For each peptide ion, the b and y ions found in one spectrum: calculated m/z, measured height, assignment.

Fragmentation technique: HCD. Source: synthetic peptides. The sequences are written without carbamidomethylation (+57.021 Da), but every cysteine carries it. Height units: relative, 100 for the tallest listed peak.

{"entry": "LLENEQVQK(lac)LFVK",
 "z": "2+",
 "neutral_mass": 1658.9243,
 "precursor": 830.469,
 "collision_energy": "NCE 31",
 "mz_array": [227.1754, 834.5084, 147.1128, 1190.6780, 706.4498, 393.2496, 246.1812, 356.2180, 1304.7208, 757.4167, 1433.7634, 1061.6354, 933.5768, 470.2609, 506.3337, 1414.7577, 727.3621],
 "intensity_array": [100.0, 95.7, 90.2, 81.8, 61.4, 56.1, 49.7, 45.1, 40.6, 39.8, 35.5, 34.6, 30.8, 17.0, 16.0, 8.4, 4.9],
 "ann": ["b2", "y6", "y1", "y9", "y5", "y3", "y2", "b3", "y10", "b12^2", "y11", "y8", "y7", "b4", "y4", "b11", "b6"]}

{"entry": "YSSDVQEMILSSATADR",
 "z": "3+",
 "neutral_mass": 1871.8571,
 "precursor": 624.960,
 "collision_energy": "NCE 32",
 "mz_array": [707.3318, 175.1190, 820.4159, 533.2678, 620.2998, 462.2307, 940.3717, 809.3312, 251.1026, 361.1830, 1053.4557, 680.2886, 933.5000, 552.2300, 338.1347, 597.2952, 467.2536, 453.1616, 1166.5398, 231.6190, 290.1459, 1064.5405, 1193.5830, 310.6536, 410.7116, 354.1696, 811.8881, 181.0951, 1253.5718],
 "intensity_array": [100.0, 66.8, 55.3, 40.6, 37.6, 34.5, 30.9, 29.0, 16.7, 12.9, 11.3, 10.8, 8.8, 8.1, 6.8, 5.4, 3.9, 3.6, 3.0, 2.7, 2.3, 2.2, 1.8, 1.7, 1.2, 1.2, 1.0, 0.8, 0.6],
 "ann": ["y7", "y1", "y8", "y5", "y6", "y4", "b8", "b7", "b2", "y3", "b9", "b6", "y9", "b5", "b3", "y11^2", "y9^2", "b4", "b10", "y4^2", "y2", "y10", "y11", "y6^2", "y8^2", "y7^2", "y15^2", "y3^2", "b11"]}

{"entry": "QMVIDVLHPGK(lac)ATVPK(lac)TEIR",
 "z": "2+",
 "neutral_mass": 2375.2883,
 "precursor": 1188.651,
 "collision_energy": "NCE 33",
 "mz_array": [1440.8057, 1577.8646, 815.4622, 175.1190, 1690.9486, 1343.7529, 359.1747, 936.4971, 1086.6154, 686.3542, 260.1064, 789.4359, 288.2030, 587.2858, 720.9065, 1015.5782, 914.5306, 1286.7314, 1905.0439, 1561.8407, 895.5121, 799.4382, 781.4240, 1290.6875, 845.9780, 472.2588, 1790.0171],
 "intensity_array": [100.0, 19.9, 17.8, 16.1, 11.4, 9.7, 8.9, 8.5, 7.5, 6.8, 6.5, 6.5, 6.3, 5.8, 4.3, 4.2, 4.0, 3.7, 3.4, 2.9, 2.8, 2.6, 2.3, 2.0, 1.7, 1.6, 1.6],
 "ann": ["y12", "y13", "y6", "y1", "y14", "y11", "b3", "b8", "y9", "b6", "b2", "y13^2", "y2", "b5", "y12^2", "y8", "y7", "y10", "y16", "b14", "y15^2", "b7", "b14^2", "b11", "y14^2", "b4", "y15"]}

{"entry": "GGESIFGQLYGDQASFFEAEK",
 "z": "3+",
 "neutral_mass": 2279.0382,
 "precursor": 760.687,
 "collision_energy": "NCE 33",
 "mz_array": [857.4039, 928.4411, 1228.5481, 623.3035, 347.1925, 770.3719, 147.1128, 244.0928, 476.2351, 1391.6113, 752.8514, 331.1248, 276.1554, 1056.4996, 115.0502, 312.1554, 889.4414, 1171.5266, 444.2089, 776.3574, 591.2773],
 "intensity_array": [100.0, 65.3, 55.3, 53.7, 49.0, 46.3, 39.9, 34.1, 30.9, 28.4, 26.5, 25.3, 19.0, 18.0, 16.5, 12.3, 12.0, 10.7, 10.0, 9.2, 8.7],
 "ann": ["y7", "y8", "y11", "y5", "y3", "y6", "y1", "b3", "y4", "y12", "y13^2", "b4", "y2", "y9", "b2", "y5^2", "b9", "y10", "b5", "b8", "b6"]}

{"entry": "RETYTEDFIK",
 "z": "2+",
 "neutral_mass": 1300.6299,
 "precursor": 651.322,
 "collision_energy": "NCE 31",
 "mz_array": [651.3097, 895.3792, 147.1128, 1042.4476, 260.1969, 1155.5317, 407.2653, 780.3522, 550.2620, 522.2922, 448.1932, 326.1585, 387.1987, 1016.4935, 390.6798, 286.1510, 1145.5361, 458.2266],
 "intensity_array": [100.0, 26.6, 21.1, 12.9, 6.6, 6.3, 5.4, 2.6, 2.0, 1.9, 1.8, 0.8, 0.7, 0.7, 0.5, 0.3, 0.2, 0.2],
 "ann": ["b5", "b7", "y1", "b8", "y2", "b9", "y3", "b6", "b4", "y4", "b7^2", "b5^2", "b3", "y8", "b6^2", "b2", "y9", "y7^2"]}

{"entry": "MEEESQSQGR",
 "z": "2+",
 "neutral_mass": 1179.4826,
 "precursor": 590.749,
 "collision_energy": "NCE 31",
 "mz_array": [920.4068, 662.3217, 261.0904, 447.2310, 791.3642, 1049.4495, 175.1190, 390.1329, 232.1404, 575.2896, 360.1990, 821.2982, 525.2283],
 "intensity_array": [100.0, 79.5, 75.4, 59.8, 59.1, 47.2, 33.8, 26.9, 15.6, 8.8, 7.1, 1.8, 1.7],
 "ann": ["y8", "y6", "b2", "y4", "y7", "y9", "y1", "b3", "y2", "y5", "y3", "b7", "y9^2"]}

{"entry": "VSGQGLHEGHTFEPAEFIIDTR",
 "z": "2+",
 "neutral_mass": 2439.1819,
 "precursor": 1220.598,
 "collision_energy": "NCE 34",
 "mz_array": [276.1666, 1061.5626, 1632.8016, 1438.7213, 175.1190, 679.3522, 808.3948, 1337.6736, 1379.6339, 764.4301, 1002.4752, 1190.6052, 1761.8442, 865.4163, 1575.7802, 949.9552, 504.2776, 391.1936, 838.8868, 1035.0079, 1103.5228, 893.4727, 372.1878],
 "intensity_array": [100.0, 43.4, 17.4, 16.1, 15.9, 13.6, 13.3, 12.7, 11.5, 11.2, 11.0, 10.6, 9.5, 8.1, 7.7, 6.2, 6.1, 4.9, 4.5, 4.3, 4.0, 3.9, 2.6],
 "ann": ["y2", "y9", "y14", "y12", "y1", "b7", "b8", "y11", "b13", "y6", "b10", "y10", "y15", "b9", "y13", "y16^2", "y4", "y3", "b16^2", "y18^2", "b11", "y7", "b4"]}

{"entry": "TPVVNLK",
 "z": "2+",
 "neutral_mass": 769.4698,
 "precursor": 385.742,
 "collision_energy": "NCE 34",
 "mz_array": [260.1969, 147.1128, 199.1077, 397.2445, 511.2875, 298.1761, 624.3715],
 "intensity_array": [100.0, 47.0, 16.7, 7.5, 3.3, 2.5, 1.5],
 "ann": ["y2", "y1", "b2", "b4", "b5", "b3", "b6"]}

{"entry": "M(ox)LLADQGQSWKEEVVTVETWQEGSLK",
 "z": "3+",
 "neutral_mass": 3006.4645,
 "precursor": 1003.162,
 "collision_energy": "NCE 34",
 "mz_array": [374.2108, 1077.5211, 1277.6372, 261.1267, 147.1128, 948.4785, 847.4308, 404.2504, 1176.5895, 661.3515, 1376.7056, 1317.6377, 347.2289, 533.2930, 260.1969, 873.4135, 960.4455],
 "intensity_array": [100.0, 76.3, 72.6, 71.0, 46.9, 44.2, 43.4, 41.8, 38.5, 28.5, 25.4, 25.3, 21.7, 21.3, 20.5, 18.0, 15.4],
 "ann": ["b3", "y9", "y11", "b2", "y1", "y8", "y7", "y4", "y10", "y6", "y12", "y23^2", "y3", "y5", "y2", "b8", "b9"]}

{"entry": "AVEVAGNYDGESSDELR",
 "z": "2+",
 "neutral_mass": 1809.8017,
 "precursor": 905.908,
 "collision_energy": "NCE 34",
 "mz_array": [1341.5553, 300.1554, 892.4007, 1412.5924, 171.1128, 1007.4276, 1170.4910, 288.2030, 706.3366, 175.1190, 399.2238, 417.2456, 1284.5338, 1511.6609, 1640.7035, 619.3046],
 "intensity_array": [100.0, 92.9, 90.3, 89.4, 86.1, 64.8, 43.1, 27.9, 26.9, 23.6, 21.2, 20.4, 19.9, 10.0, 9.1, 8.8],
 "ann": ["y12", "b3", "y8", "y13", "b2", "y9", "y10", "y2", "y6", "y1", "b4", "y3", "y11", "y14", "y15", "y5"]}

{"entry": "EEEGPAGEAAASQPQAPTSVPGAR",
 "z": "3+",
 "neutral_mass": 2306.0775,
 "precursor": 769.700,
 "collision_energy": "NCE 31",
 "mz_array": [784.4312, 1080.5796, 400.2303, 540.7935, 855.4683, 392.7192, 941.3847, 799.3104, 586.3307, 870.3476, 175.1190, 983.5269, 687.3784, 259.0925, 1227.5125, 1012.4218, 670.2679, 1099.4539, 388.1351, 1523.6609, 613.2464, 499.2987, 246.1561, 445.1565, 1208.6382, 428.2378, 819.4157, 200.6188, 492.2671, 293.6690, 344.1928, 1295.6703, 1366.7074],
 "intensity_array": [100.0, 48.5, 43.5, 43.4, 39.4, 19.7, 16.2, 12.8, 12.3, 12.2, 10.8, 10.7, 9.6, 8.4, 7.0, 6.7, 5.6, 5.2, 2.9, 2.6, 2.5, 2.5, 2.1, 1.9, 1.6, 1.4, 0.7, 0.7, 0.7, 0.6, 0.5, 0.5, 0.2],
 "ann": ["y8", "y11", "y4", "y11^2", "y9", "y8^2", "b10", "b8", "y6", "b9", "y1", "y10", "y7", "b2", "b13", "b11", "b7", "b12", "b3", "b16", "b6", "y5", "y2", "b4", "y12", "y9^2", "y17^2", "y4^2", "y10^2", "y6^2", "y7^2", "y13", "y14"]}

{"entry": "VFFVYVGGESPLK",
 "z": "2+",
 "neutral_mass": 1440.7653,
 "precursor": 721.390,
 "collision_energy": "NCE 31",
 "mz_array": [247.1441, 949.4989, 687.3672, 394.2125, 786.4356, 357.2496, 1048.5674, 1195.6357, 444.2816, 630.3457, 147.1128, 493.2809, 656.3442, 260.1969, 1342.7042, 573.3243, 755.4127, 598.3215, 869.4556, 475.2531],
 "intensity_array": [100.0, 73.0, 63.8, 58.2, 38.4, 31.9, 28.1, 27.9, 21.9, 11.6, 10.5, 7.4, 3.7, 2.9, 2.1, 2.1, 1.6, 0.2, 0.2, 0.2],
 "ann": ["b2", "y9", "y7", "b3", "y8", "y3", "y10", "y11", "y4", "y6", "y1", "b4", "b5", "y2", "y12", "y5", "b6", "y11^2", "b8", "y9^2"]}

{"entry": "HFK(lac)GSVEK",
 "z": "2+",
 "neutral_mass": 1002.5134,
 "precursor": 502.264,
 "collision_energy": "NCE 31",
 "mz_array": [147.1128, 276.1554, 375.2238, 485.2507, 629.3042, 728.3726, 285.1346, 542.2722, 857.4152, 315.1557, 462.2558, 519.2773],
 "intensity_array": [100.0, 51.7, 22.3, 21.1, 5.2, 2.9, 2.1, 1.3, 1.1, 1.1, 0.6, 0.5],
 "ann": ["y1", "y2", "y3", "b3", "b5", "b6", "b2", "b4", "b7", "b5^2", "y4", "y5"]}